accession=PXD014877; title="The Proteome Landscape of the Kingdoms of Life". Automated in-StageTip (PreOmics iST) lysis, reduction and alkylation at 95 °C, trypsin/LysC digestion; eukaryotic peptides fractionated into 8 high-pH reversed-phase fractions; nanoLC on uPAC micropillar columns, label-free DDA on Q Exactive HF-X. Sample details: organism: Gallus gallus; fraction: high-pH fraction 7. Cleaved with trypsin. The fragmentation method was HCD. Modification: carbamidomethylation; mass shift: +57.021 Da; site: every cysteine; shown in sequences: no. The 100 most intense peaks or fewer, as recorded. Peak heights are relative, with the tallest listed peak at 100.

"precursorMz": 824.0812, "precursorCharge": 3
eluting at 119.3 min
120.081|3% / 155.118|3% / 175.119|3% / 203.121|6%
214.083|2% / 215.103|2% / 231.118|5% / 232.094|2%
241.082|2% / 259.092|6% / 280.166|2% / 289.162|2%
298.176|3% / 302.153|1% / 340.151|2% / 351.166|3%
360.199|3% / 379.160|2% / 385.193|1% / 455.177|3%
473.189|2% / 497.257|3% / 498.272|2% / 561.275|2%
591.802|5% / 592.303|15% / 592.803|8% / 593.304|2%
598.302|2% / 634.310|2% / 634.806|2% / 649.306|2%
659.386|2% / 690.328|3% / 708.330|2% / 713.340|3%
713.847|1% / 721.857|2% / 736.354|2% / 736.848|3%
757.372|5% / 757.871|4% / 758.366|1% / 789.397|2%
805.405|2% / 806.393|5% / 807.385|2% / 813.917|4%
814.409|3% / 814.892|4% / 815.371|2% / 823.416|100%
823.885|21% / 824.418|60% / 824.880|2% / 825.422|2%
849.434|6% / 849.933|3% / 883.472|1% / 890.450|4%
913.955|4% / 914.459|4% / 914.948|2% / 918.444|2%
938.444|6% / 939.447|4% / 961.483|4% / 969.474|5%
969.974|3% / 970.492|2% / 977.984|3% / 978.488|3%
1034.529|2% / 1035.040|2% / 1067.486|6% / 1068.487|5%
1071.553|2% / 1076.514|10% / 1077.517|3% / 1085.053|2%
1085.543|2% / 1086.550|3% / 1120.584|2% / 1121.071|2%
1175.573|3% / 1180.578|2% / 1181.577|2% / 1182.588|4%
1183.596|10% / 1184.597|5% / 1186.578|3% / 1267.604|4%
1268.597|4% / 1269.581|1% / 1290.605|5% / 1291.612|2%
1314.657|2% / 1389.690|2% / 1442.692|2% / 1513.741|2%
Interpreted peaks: 175.119 = y1, 659.386 = y6, 883.472 = y8, 970.492 = y9, 1071.553 = y10, 1186.578 = y11, 1314.657 = y12, 1442.692 = y13, 721.857 = y13^2+, 1513.741 = y14, 757.372 = y14^2+, 813.917 = y15^2+, 849.434 = y16^2+, 913.955 = y17^2+, 977.984 = y18^2+, 1034.529 = y19^2+, 1085.053 = y20^2+, 1120.584 = y21^2+, 231.118 = b2, 302.153 = b3, 649.306 = y12-17^2+, 713.340 = y13-17^2+, 805.405 = y15-17^2+, 969.474 = y18-17^2+, 385.193 = b4-18, 498.272 = b5-18, 203.121 = a2, 713.847 = y13-17^2+ 13C, 757.871 = y14^2+ 13C, 849.933 = y16^2+ 13C, 914.459 = y17^2+ 13C, 969.974 = y18-17^2+ 13C, 978.488 = y18^2+ 13C, 1035.040 = y19^2+ 13C
Possible identities:
1. VMATLQEALAQQDTSSHTAAQLR [99%]
Modifications: none
Chemical formula: C102H172N32O37S
Theoretical neutral mass: 2469.2282 Da
Precursor error: -2.6 ppm
Cleavages seen: 16 of 22
Precursor neutral mass: 2469.222 Da
Order not fixed by the main ion series: V1-M2, S16-H17, T18-L22